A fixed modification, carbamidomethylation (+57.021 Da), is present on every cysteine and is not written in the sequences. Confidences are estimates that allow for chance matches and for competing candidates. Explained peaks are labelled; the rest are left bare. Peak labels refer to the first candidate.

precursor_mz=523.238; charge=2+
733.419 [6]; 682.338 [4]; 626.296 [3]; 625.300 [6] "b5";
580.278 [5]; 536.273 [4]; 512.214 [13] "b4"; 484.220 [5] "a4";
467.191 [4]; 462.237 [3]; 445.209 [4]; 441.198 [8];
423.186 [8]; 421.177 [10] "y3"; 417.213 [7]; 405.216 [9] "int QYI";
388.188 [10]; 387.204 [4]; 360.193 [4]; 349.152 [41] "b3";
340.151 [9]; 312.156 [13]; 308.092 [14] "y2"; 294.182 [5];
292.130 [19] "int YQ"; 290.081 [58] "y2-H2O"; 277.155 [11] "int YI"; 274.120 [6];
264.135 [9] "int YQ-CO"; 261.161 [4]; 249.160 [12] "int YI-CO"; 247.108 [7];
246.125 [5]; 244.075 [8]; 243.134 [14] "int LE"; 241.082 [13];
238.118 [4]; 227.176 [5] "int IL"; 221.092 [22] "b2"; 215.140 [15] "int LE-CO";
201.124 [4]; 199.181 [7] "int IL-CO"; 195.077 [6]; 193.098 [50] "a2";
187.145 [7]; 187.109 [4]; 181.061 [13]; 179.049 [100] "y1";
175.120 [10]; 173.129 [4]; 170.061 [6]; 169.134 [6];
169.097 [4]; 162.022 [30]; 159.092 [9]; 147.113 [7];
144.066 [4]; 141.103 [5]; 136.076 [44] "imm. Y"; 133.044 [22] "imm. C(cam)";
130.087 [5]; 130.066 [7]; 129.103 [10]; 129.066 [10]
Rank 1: GYQYILEC 99%
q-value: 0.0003
Protein: Beta-crystallin A3 (CRYBA1, P05813)
Residues: 178-185
Species: Homo sapiens
Precursor neutral mass: 1044.461 Da
Specificity: one end was not made by the enzyme
Stretches of unproven order: G1-Y2

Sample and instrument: Organism: Homo sapiens. The proteins had been digested by trypsin. The fragmentation method was HCD, and the measurements were made on Q Exactive.